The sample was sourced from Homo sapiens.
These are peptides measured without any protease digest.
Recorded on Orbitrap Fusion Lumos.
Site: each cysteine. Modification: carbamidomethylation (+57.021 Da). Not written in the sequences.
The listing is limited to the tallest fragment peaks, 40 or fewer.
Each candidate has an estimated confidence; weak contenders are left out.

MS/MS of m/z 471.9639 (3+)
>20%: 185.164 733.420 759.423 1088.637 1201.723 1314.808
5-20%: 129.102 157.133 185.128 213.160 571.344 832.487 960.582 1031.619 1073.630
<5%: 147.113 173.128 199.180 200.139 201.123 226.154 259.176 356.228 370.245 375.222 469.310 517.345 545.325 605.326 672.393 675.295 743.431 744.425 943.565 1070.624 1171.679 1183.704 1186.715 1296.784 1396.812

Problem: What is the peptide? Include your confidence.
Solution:
1. VLLGAKVSETIRK, probability 99%

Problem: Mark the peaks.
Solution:
* 129.102 = y1-H2O
* 147.113 = y1
* 185.164 = a2
* 200.139 = y3-NH3 2+
* 213.160 = b2
* 259.176 = y4 2+
* 356.228 = internal GAKV
* 370.245 = internal LGAK
* 517.345 = y4
* 733.420 = y6
* 832.487 = y7
* 960.582 = y8
* 1031.619 = y9
* 1070.624 = y10-H2O
* 1088.637 = y10
* 1183.704 = y11-H2O
* 1201.723 = y11
* 1314.808 = y12

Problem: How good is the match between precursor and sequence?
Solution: Error in ppm: -1.2 (calculated m/z 471.9644).

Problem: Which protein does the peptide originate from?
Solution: Sodium-dependent phosphate transporter 1 (SLC20A1, Q8WUM9), residues 75 to 87.

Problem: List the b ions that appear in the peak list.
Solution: b2.

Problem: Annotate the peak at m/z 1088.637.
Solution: The ion observed at m/z 1088.637 is y10. It represents the last 10 residues (GAKVSETIRK), charge 1+.